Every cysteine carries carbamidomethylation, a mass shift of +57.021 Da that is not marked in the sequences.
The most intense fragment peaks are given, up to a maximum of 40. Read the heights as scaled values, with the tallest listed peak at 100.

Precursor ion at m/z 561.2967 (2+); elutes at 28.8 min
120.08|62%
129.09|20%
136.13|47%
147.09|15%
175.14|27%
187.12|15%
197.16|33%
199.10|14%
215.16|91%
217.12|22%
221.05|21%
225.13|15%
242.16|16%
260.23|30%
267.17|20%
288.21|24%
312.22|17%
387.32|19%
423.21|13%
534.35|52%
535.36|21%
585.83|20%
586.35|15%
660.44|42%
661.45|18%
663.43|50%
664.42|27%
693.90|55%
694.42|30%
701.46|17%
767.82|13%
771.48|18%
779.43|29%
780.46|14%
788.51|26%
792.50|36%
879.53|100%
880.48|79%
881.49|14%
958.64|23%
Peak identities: 175.14 y1 +R, 288.21 y2 +L, 387.32 y3 +V, 534.35 y4 +F, 663.43 y5 +E, 792.50 y6 +E, 879.53 y7 +S, 225.13 b2-H2O, 312.22 b3-H2O, 215.16 a2, 120.08 F immonium, 535.36 y4 iso1, 664.42 y5 iso1
Likeliest peptide: ELSEEFVLR
Assignment confidence: 0.90
Lower-ranked matches: none close
Mass error: +2.1 ppm; Share of listed intensity explained: 44%; Bonds covered: 7 of 8

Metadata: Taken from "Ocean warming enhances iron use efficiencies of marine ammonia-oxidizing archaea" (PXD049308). The sample analysed here came from Nitrosopumilus maritimus SCM1. The sample: strain: SCM1; material: whole cells; medium: trace metal clean medium with 1 mM ammonia. For digestion, trypsin was used. Spectra were acquired on Orbitrap Fusion. The fragment scans are low resolution (about ±0.5 m/z).